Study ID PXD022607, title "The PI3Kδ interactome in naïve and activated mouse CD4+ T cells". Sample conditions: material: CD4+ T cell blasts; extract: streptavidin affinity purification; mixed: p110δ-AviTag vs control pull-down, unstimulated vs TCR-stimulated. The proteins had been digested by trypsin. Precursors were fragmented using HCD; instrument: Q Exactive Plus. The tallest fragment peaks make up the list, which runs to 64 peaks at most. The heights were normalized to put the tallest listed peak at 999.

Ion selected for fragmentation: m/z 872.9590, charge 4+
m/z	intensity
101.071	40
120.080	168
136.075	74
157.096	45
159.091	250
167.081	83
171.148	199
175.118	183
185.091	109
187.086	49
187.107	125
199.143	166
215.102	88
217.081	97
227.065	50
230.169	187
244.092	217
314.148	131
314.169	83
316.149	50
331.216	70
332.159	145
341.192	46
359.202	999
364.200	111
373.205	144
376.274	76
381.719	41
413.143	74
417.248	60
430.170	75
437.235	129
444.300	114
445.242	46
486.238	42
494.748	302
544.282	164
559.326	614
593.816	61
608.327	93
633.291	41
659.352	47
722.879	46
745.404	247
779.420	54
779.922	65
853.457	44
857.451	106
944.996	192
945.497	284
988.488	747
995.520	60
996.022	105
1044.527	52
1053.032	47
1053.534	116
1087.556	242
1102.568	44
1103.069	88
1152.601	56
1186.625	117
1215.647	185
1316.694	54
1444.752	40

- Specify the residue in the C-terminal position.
  Arginine (R)

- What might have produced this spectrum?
  [TMT6plex]-TLDWQDVVVVDTPSFIQTPGTEK[TMT6plex]DPSR
Confidence: 99%
Other contenders: none

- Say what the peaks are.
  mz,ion
101.071,Q immonium
120.080,F immonium
157.096,int. PS-28
159.091,W immonium
167.081,int. PS-18
171.148,int. VV-28
175.118,y1
185.091,int. PS
187.107,int. DV-28
199.143,int. VV
215.102,int. DV
217.081,int. DT
230.169,intact tag
244.092,int. QD
314.148,int. PSF-18
314.169,int. DVV
316.149,int. VDT
331.216,b1
332.159,int. PSF
341.192,y3-18
359.202,y3
430.170,int. DWQ
444.300,b2
445.242,int. PSFI
559.326,b3
608.327,y9^2
722.879,y11^2
745.404,b4
779.420,y12^2
779.922,y12^2+i
857.451,int. PGTEK[TMT6plex]D
944.996,y15^2
945.497,y15^2+i
988.488,b6
995.520,y16^2
996.022,y16^2+i
1044.527,y17-17^2
1053.032,y17^2
1053.534,y26^3
1087.556,b7
1102.568,y18^2
1103.069,y18^2+i
1186.625,b8
1215.647,y9
1316.694,y10
1444.752,y11

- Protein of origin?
  GTPase IMAP family member 8 (Gimap8, Q75N62), residues 520 to 546.

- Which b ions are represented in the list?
  b1, b2, b3, b4, b6, b7 and b8.

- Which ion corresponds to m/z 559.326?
  Ion b3 is the peak at m/z 559.326: the first 3 residues (TLD), charge 1+.